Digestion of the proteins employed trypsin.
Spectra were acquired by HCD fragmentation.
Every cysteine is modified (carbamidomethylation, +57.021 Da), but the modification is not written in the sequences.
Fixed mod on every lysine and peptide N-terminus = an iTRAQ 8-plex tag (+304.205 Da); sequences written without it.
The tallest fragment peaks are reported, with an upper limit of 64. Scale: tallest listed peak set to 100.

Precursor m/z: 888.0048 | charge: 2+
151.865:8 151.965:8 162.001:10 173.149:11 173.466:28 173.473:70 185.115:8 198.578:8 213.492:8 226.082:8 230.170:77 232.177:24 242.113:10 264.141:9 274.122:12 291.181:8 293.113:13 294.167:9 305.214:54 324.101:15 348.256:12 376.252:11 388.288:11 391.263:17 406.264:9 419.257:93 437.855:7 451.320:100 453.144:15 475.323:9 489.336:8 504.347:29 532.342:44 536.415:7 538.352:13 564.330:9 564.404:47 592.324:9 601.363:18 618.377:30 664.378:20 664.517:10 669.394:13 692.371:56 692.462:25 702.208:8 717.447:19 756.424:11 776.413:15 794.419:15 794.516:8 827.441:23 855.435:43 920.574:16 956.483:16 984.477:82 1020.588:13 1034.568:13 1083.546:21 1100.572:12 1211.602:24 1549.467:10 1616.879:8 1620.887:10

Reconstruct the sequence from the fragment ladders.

The precursor m/z of 888.0048 at charge 2+ translates to a neutral mass of 1773.995 Da.

y ions in order from the C-terminus, measured from water plus a proton (19.018):
y1 451.320: +432.302 = K(+304.21)
y2 564.404: +113.084 = L/I
y3 692.462: +128.058 = Q
y5 920.574: +228.112 = tentatively D + L/I, or E + V, or M + P, order unknown
From the final y ion to the full peptide (MH+): 854.43 = unidentified residues

With a proton (1.007) as the starting point, the b ladder from the N-terminus reads:
b1 419.257: +418.250 = N with the terminal +304.21
b2 532.342: +113.085 = L/I
b3 692.371: +160.029 = C(+57.02)
b4 855.435: +163.064 = Y
b5 984.477: +129.042 = E
b6 1083.546: +99.069 = V
b7 1211.602: +128.056 = Q
Subtract the last b ion from the whole peptide (MH+, less water): 545.39 = tentatively K(+304.21) + L/I, order unknown

Match = NLCYEVQIK, mass (calc.) = 1773.991 Da. Telling L from I takes more than these masses.

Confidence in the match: high
Annotated peaks: 274.122 (int. LC), 293.113 (int. YE), 305.214 (tag ion), 324.101 (int. CY), 391.263 (a1), 419.257 (b1), 451.320 (y1), 453.144 (int. CYE), 504.347 (a2), 532.342 (b2), 564.404 (y2), 664.378 (a3), 692.371 (b3), 692.462 (y3), 827.441 (a4), 855.435 (b4), 920.574 (y5), 956.483 (a5), 984.477 (b5), 1083.546 (b6), 1211.602 (b7)